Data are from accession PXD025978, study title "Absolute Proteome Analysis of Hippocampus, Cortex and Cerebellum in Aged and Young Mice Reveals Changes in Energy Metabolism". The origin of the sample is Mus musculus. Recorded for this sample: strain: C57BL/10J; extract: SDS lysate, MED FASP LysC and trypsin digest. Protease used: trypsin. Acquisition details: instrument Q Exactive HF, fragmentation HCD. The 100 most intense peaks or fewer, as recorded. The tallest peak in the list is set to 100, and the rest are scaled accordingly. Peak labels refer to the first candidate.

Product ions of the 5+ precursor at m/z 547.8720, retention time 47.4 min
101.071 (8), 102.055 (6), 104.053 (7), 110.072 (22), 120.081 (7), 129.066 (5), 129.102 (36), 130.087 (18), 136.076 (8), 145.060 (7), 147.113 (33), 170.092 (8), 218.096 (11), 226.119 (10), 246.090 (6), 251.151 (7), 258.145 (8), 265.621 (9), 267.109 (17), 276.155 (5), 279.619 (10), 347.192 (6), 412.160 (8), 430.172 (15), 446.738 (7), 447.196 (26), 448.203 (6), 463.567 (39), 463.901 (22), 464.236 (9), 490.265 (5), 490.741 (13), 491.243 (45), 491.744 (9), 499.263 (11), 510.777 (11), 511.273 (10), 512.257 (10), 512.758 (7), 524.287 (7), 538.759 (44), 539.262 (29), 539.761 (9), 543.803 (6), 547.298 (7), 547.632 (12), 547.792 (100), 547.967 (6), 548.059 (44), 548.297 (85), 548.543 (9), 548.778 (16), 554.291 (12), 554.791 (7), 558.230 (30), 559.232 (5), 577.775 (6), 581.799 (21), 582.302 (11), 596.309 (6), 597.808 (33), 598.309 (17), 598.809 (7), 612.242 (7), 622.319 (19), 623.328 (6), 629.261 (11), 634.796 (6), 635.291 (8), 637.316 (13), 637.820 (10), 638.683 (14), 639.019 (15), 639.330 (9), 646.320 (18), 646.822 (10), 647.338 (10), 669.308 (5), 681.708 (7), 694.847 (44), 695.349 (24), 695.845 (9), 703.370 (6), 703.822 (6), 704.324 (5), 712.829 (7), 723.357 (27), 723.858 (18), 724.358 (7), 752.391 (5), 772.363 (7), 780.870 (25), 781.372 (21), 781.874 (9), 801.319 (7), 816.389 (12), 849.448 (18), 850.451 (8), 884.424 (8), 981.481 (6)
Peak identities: 147.113 = y1 +K, 510.777 = y10^2, 554.291 = y11^2 +S, 597.808 = y12^2 +S, 647.338 = y13^2 +V, 251.151 = b2 +IH, 446.738 = b7^2, 512.257 = b8^2 +M, 577.775 = b9^2 +M, 634.796 = b10^2 +N, 129.102 = y1-H2O, 130.087 = y1-NH3, 258.145 = y2-NH3, 669.308 = b11-H2O^2, 712.829 = b12-H2O^2, 101.071 = imm Q, 102.055 = imm E, 104.053 = imm M, 110.072 = imm H, 512.758 = b8^2+i, 554.791 = y11^2+i, 598.309 = y12^2+i, 598.809 = y12^2+2i
Candidate sequences:
#1 IHDLREQMMNSSVSSGSGSLRTSQK	secure
Formula: C109H187N37O41S2 | Calculated monoisotopic mass: 2734.3127 Da | Intensity explained: 20% | Cleavages seen: 10 of 24 | Protein: Disks large homolog 1 (Dlg1, Q811D0) | Protein positions: 557-581 | Neutral mass: 2734.324 Da